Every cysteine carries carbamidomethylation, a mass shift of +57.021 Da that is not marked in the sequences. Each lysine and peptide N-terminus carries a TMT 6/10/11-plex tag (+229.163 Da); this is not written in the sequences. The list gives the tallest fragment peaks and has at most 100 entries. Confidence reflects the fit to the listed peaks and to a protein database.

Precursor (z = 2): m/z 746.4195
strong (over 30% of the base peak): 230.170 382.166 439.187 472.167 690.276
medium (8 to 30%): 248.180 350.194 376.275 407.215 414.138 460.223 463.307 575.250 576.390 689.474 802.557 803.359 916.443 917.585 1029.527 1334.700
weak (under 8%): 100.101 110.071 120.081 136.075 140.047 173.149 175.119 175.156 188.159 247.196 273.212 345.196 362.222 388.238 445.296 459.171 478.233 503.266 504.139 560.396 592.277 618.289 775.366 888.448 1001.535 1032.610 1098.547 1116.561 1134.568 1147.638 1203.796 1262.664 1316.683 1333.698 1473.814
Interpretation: DDDDIIISK (0.99)
PTMs: only the fixed ones | Theoretical neutral mass: 1490.8234 Da | Error: +0.7 ppm | Matched intensity: 48% | Cleavages seen: 8 of 8 | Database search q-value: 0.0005 | Organism: Nematostella vectensis | Neutral mass: 1490.824 Da
Labelled peaks:
690.28: b(4)
230.17: tag ion
463.31: y(2)
916.44: b(6)
803.36: b(5)
576.39: y(3)
575.25: b(3)
376.28: y(1)
802.56: y(5)
689.47: y(4)
460.22: b(2)
1029.53: b(7)
917.59: y(6)
345.20: b(1)
1032.61: y(7)
888.45: a(6)
1147.64: y(8)
1116.56: b(8)
775.37: a(5)
1001.54: a(7)
1098.55: b(8)-18
459.17: int. DDDI
445.30: y(2)-18

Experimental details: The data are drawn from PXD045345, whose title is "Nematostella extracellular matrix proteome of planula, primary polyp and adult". organism=Nematostella vectensis. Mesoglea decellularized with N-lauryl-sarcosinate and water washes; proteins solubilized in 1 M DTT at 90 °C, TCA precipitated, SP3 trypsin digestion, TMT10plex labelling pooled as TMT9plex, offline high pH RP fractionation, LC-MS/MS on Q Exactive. Recorded for this sample: material: decellularized mesoglea (extracellular matrix). Digest: trypsin. Note that the instrument was Q Exactive.